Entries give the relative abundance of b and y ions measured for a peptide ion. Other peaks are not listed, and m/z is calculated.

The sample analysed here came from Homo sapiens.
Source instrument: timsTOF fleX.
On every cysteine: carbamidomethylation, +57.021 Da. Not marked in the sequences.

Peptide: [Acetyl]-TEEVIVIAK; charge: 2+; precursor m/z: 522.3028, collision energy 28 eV
273.108(100.0) b2
771.497(78.8) y7
430.302(73.4) y4
543.386(69.9) y5
900.540(61.1) y8
501.219(52.2) b4
642.455(46.0) y6
614.303(45.1) b5
713.372(12.4) b6

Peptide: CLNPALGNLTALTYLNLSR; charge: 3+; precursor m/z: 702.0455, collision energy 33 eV
765.425(100.0) y6
602.362(94.2) y5
489.278(90.1) y4
866.473(84.3) y7
916.007(77.6) y17++
433.740(74.3) y7++
840.403(71.9) b8
388.165(63.6) b3
669.339(59.5) b6
556.255(58.7) b5
953.487(56.2) b9
274.122(52.9) b2
726.360(51.2) b7
1125.572(51.2) b11
1050.594(46.3) y9
1339.704(41.3) b13
979.557(38.0) y8
490.282(37.2) y8++
858.986(37.2) y16++
1054.535(30.6) b10
1238.656(23.1) b12
1151.642(9.1) y10
262.151(8.3) y2

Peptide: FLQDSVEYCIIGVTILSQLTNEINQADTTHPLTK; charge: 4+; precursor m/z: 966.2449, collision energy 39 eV
1062.550(100.0) y19++
1169.616(95.1) y21++
1006.008(78.5) y18++
504.245(71.8) b4
962.492(68.7) y17++
898.463(65.6) y16++
389.218(60.1) b3
613.312(56.4) y11++
458.297(52.8) y4
841.921(52.8) y15++
1368.650(52.1) b11
819.388(47.9) b7
1142.482(47.9) b9
696.404(46.0) y6
1247.661(42.3) y23++
595.356(40.5) y5
791.397(40.5) y14++
669.854(39.9) y12++
1119.092(38.6) y20++
1304.203(38.0) y24++
1111.574(36.8) y10
690.346(35.6) b6
734.376(35.6) y13++
797.452(34.4) y7
912.479(30.7) y8
982.452(28.2) b8
591.277(27.6) b5
1255.566(23.9) b10
983.516(17.8) y9
1219.150(12.3) y22++
1625.788(8.6) b14
1338.701(6.1) y12

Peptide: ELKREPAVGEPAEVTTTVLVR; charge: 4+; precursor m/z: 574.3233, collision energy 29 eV
555.301(100.0) b10++
789.483(95.9) y7
753.402(89.7) b14++
639.346(85.5) b12++
803.925(84.5) b15++
688.435(80.4) y6
703.867(75.2) b13++
1109.595(75.2) b10
587.388(72.2) y5
656.373(69.1) b5
1277.685(56.7) b12
387.271(55.7) y3
1406.727(39.2) b13
923.531(34.0) b8
486.340(23.7) y4

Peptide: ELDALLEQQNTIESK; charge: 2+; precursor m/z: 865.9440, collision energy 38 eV
1076.522(100.0) y9
655.366(89.6) b6
947.479(75.5) y8
358.161(68.8) b3
429.198(67.0) b4
577.319(66.0) y5
1189.606(60.4) y10
819.421(57.6) y7
691.362(52.8) y6
1255.616(52.8) b11
542.282(51.9) b5
1302.690(49.0) y11
784.409(37.7) b7
363.187(32.1) y3
1488.754(27.4) y13
1040.526(11.3) b9

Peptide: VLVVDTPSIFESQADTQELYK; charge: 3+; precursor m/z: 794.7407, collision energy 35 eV
627.371(100.0) b6
312.228(86.5) b3
924.540(76.3) b9
896.436(73.0) y7
213.160(64.5) b2
967.473(54.3) y8
526.324(53.5) b5
1142.073(53.5) y20++
781.409(51.9) y6
310.176(51.4) y2
1085.531(50.2) y19++
1095.532(48.2) y9
656.307(46.1) y11++
729.841(46.1) y12++
548.269(42.5) y9++
423.260(42.0) y3
448.722(41.6) y7++
878.425(41.2) y15++
1182.564(40.8) y10
811.456(35.9) b8
1200.651(35.1) b11
411.297(33.9) b4
1287.683(33.5) b12
591.786(33.1) y10++
552.303(32.6) y4
986.463(32.6) y17++
1071.609(32.3) b10
1311.606(32.3) y11
680.361(31.0) y5
1458.675(29.4) y12
1035.997(26.9) y18++
1415.742(22.0) b13
1486.779(20.4) b14
724.424(17.6) b7
786.383(4.1) y13++
928.949(4.1) y16++

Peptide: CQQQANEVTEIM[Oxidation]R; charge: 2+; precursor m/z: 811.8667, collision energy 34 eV
616.251(100.0) b5
665.329(85.4) y5
289.096(81.7) b2
322.154(76.8) y2
893.440(73.2) y7
545.214(70.8) b4
435.238(69.5) y3
1007.483(59.8) y8
1078.520(50.0) y9
564.281(46.3) y4
730.294(36.6) b6
764.397(31.7) y6

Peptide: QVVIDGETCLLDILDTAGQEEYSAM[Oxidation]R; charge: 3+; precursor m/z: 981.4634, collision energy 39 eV
1086.452(100.0) y9
480.223(55.8) y4
901.372(54.6) y7
1101.506(54.6) y19++
1343.651(51.5) b12
1373.564(49.7) y12
643.287(49.1) y5
579.248(46.6) y10++
629.772(46.0) y11++
393.191(44.8) y3
1029.431(41.1) y8
914.425(40.5) y16++
743.828(36.8) y13++
1258.537(36.8) y11
741.378(35.6) b7
772.329(34.4) y6
327.203(33.7) b3
842.425(32.5) b8
515.219(29.4) y8++
555.314(27.0) b5
1194.538(26.4) y21++
1228.624(21.5) b11
1456.735(19.6) b13
1157.489(14.1) y10
1115.540(13.5) b10
1486.648(6.1) y13